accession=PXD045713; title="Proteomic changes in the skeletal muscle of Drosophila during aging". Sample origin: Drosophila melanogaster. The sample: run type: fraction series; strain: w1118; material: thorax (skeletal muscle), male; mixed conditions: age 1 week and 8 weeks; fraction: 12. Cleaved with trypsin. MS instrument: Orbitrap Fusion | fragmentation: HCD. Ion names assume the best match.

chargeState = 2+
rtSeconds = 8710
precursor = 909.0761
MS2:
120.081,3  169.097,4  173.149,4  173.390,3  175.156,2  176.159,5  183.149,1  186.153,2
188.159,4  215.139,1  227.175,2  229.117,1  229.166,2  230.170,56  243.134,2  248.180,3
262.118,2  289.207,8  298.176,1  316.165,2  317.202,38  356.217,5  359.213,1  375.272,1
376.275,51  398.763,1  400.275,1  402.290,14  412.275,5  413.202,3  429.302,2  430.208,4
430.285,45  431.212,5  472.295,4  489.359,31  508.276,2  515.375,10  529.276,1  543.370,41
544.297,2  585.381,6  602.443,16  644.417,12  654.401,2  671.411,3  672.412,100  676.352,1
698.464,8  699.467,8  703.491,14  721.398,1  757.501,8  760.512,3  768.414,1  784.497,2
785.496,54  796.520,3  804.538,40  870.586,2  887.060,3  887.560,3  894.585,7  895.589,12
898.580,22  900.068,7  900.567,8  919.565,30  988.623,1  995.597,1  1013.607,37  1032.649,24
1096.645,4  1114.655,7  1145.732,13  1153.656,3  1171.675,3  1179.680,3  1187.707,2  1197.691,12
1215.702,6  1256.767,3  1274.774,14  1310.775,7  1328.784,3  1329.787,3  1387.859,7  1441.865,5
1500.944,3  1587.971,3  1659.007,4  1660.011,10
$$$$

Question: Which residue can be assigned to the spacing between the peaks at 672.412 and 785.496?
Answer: That is a gap of 113.084, so it matches leucine or isoleucine (L/I) (residue mass 113.084).

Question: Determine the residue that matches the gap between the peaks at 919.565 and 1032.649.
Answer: Observed 113.084, residue mass 113.084, matched to leucine or isoleucine (L/I).

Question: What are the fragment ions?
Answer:
376.275 y(1)
489.359 y(2)
602.443 y(3)
703.491 y(4)
804.538 y(5)
919.565 y(6)
1032.649 y(7)
1145.732 y(8)
1274.774 y(9)
1387.859 y(10)
1500.944 y(11)
317.202 b(1)
430.285 b(2)
543.370 b(3)
672.412 b(4)
785.496 b(5)
898.580 b(6)
1013.607 b(7)
1114.655 b(8)
1215.702 b(9)
1328.784 b(10)
1441.865 b(11)
1256.767 y(9)-H2O
412.275 b(2)-H2O
654.401 b(4)-H2O
995.597 b(7)-H2O
1096.645 b(8)-H2O
1197.691 b(9)-H2O
1310.775 b(10)-H2O
289.207 a(1)
402.290 a(2)
515.375 a(3)
644.417 a(4)
757.501 a(5)
870.586 a(6)
1187.707 a(9)
900.068 prec-H2O++
900.567 prec-NH3++
215.139 internal TL
227.175 internal LL
229.117 internal ID
243.134 internal LE
356.217 internal LLE
431.212 internal IDTT
230.170 cleaved tag
1329.787 b(10) iso1

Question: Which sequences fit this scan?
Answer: [TMT6plex]-SLLEIIDTTLLK[TMT6plex]
Confidence in the match: 99%

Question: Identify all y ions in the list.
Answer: y1, y2, y3, y4, y5, y6, y7, y8, y9, y10 and y11.

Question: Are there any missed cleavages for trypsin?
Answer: Count: 0.

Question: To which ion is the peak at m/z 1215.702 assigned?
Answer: m/z 1215.702 is assigned as b(9), that is, the first 9 residues (SLLEIIDTT), charge 1+.

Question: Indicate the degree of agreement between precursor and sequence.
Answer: The calculated value is m/z 909.0736, and the resulting error is +2.7 ppm.